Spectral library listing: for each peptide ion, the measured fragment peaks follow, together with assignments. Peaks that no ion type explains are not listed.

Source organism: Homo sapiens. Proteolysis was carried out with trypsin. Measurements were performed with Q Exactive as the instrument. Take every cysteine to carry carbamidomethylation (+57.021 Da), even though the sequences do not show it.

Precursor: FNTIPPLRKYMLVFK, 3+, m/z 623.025
  (1391.82,100) = y(11)
  (1294.77,20) = y(10)
  (1605.95,7) = y(13)
  (294.18,6) = y(2)
  (488.32,6) = y(4)-H2O
  (345.16,6) = b(3)-H2O
  (262.12,5) = b(2)
  (1504.91,5) = y(12)
  (120.08,5) = immonium F
  (363.17,4) = b(3)
  (129.10,2) = y(1)-H2O
  (393.25,2) = y(3)
  (197.13,2) = y(3)^2+
  (245.09,2) = b(2)-NH3
  (147.11,2) = y(1)
  (276.17,1) = y(2)-H2O
  (639.37,1) = y(10)-NH3^2+
Confidence in the match: 99%

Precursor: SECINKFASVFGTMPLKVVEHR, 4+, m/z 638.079
  (977.59,100) = y(8)
  (1413.76,55) = y(12)
  (1266.70,37) = y(11)
  (767.45,19) = y(6)
  (1108.63,16) = y(9)
  (1599.87,12) = y(14)
  (1019.46,12) = b(9)-H2O
  (1670.90,9) = y(15)
  (1037.47,9) = b(9)
  (1209.68,8) = y(10)
  (880.53,8) = y(7)
  (1817.97,8) = y(16)
  (540.29,8) = y(4)
  (1395.75,7) = y(12)-H2O
  (312.18,6) = y(2)
  (1512.83,6) = y(13)
  (879.40,6) = b(7)
  (950.44,6) = b(8)
  (1248.69,4) = y(11)-H2O
  (2333.22,4) = y(20)
  (960.57,4) = y(8)-NH3
  (2060.11,4) = y(18)
  (1136.54,4) = b(10)
  (377.11,4) = b(3)
  (861.39,3) = b(7)-H2O
  (306.14,3) = int(FAS)
  (1946.08,3) = y(17)
  (441.22,3) = y(3)
  (851.41,3) = a(7)
  (189.09,2) = a(2)
  (732.33,2) = b(6)
  (1581.86,2) = y(14)-H2O
  (666.42,2) = int(PLKVVE)
  (120.08,2) = immonium F
  (1652.90,2) = y(15)-H2O
  (932.43,2) = b(8)-H2O
  (1799.96,2) = y(16)-H2O
  (217.08,2) = b(2)
  (339.24,2) = int(PLK)
  (604.24,2) = b(5)
  (2315.21,2) = y(20)-H2O
  (288.13,2) = int(FAS-H2O)
  (490.20,1) = b(4)
Confidence in the match: 99%

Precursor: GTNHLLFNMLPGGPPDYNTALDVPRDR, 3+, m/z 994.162
  (1839.90,100) = y(17)
  (2458.21,99) = y(22)
  (2345.13,76) = y(21)
  (1319.67,53) = y(11)
  (2571.30,50) = y(23)
  (642.37,43) = y(5)
  (2198.06,37) = y(20)
  (1822.87,37) = y(17)-NH3
  (523.26,25) = b(5)
  (1952.98,21) = y(18)
  (2084.02,20) = y(19)
  (1141.58,18) = b(10)
  (636.35,17) = b(6)
  (1028.50,16) = b(9)
  (624.35,16) = y(5)-H2O
  (495.27,14) = a(5)
  (2980.46,14) = prec
  (1611.78,14) = y(14)-NH3
  (1628.80,13) = y(14)
  (410.18,11) = b(4)
  (382.18,11) = a(4)
  (521.24,11) = int(PGGPPD)
  (897.45,11) = b(8)
  (2441.19,10) = y(22)-NH3
  (783.41,10) = b(7)
  (1301.65,9) = y(11)-H2O
  (2327.11,9) = y(21)-H2O
  (1685.82,8) = y(15)
  (2181.04,8) = y(20)-NH3
  (1742.84,8) = y(16)
  (2708.35,8) = y(24)
  (2554.27,7) = y(23)-NH3
  (1124.56,7) = b(10)-NH3
  (506.24,6) = b(5)-NH3
  (1934.95,6) = y(18)-H2O
  (608.35,6) = a(6)
  (468.26,6) = int(DVPR)
  (526.27,5) = y(4)-NH3
  (619.32,5) = b(6)-NH3
  (543.30,5) = y(4)
  (1011.47,5) = b(9)-NH3
  (869.47,5) = a(8)
  (739.38,4) = y(6)-H2O
  (1139.58,4) = y(10)-NH3
  (1514.72,4) = y(13)-NH3
  (880.43,3) = b(8)-NH3
  (1352.68,3) = b(13)
  (924.48,3) = y(8)-NH3
Confidence in the match: 99%

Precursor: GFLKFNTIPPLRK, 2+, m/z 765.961
  (1085.65,100) = y(9)
  (610.40,52) = y(5)
  (938.58,48) = y(8)
  (1213.74,30) = y(10)
  (824.53,15) = y(7)
  (593.37,14) = y(5)-NH3
  (1068.63,11) = y(9)-NH3
  (723.49,11) = y(6)
  (921.54,10) = y(8)-NH3
  (575.34,5) = b(5)-H2O
  (1326.83,4) = y(11)
  (129.10,4) = y(1)-H2O
  (903.51,4) = b(8)-H2O
  (464.30,3) = int(PPLR)
  (1196.72,3) = y(10)-NH3
  (513.35,3) = y(4)
  (242.19,2) = int(LK)
  (205.10,2) = b(2)
  (808.43,2) = b(7)
  (707.38,2) = b(6)
  (790.42,1) = b(7)-H2O
  (318.18,1) = b(3)
  (806.52,1) = y(7)-H2O
Confidence in the match: 99%

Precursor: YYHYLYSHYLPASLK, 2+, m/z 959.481
  (515.32,100) = y(5)
  (464.19,90) = b(3)
  (1454.77,84) = y(12)
  (1178.62,75) = y(10)
  (1015.56,49) = y(9)
  (740.34,38) = b(5)
  (627.26,34) = b(4)
  (903.40,31) = b(6)
  (1109.48,29) = b(8)-H2O
  (628.40,29) = y(6)
  (990.44,27) = b(7)
  (928.53,25) = y(8)
  (791.46,25) = y(7)
  (1099.50,21) = a(8)
  (1591.82,21) = y(13)
  (646.29,20) = b(9)^2+ isotope
  (446.18,20) = b(3)-H2O
  (1127.49,19) = b(8)
  (599.26,18) = a(4)
  (301.13,18) = int(YH)
  (712.35,15) = a(5)
  (645.78,15) = b(9)^2+
  (577.28,13) = int(YHYL)
  (972.43,12) = b(7)-H2O
  (1403.64,11) = b(10)
  (347.23,11) = y(3)
  (273.13,9) = int(YH-CO)
  (551.22,9) = int(YSHY)
  (501.25,9) = int(LYSH)
  (388.16,9) = int(YSH)
  (414.21,8) = int(HYL)
  (497.31,8) = y(5)-H2O
  (256.13,8) = int(PAS)
  (110.07,7) = immonium H
  (369.21,7) = int(LPAS)
Confidence in the match: 99%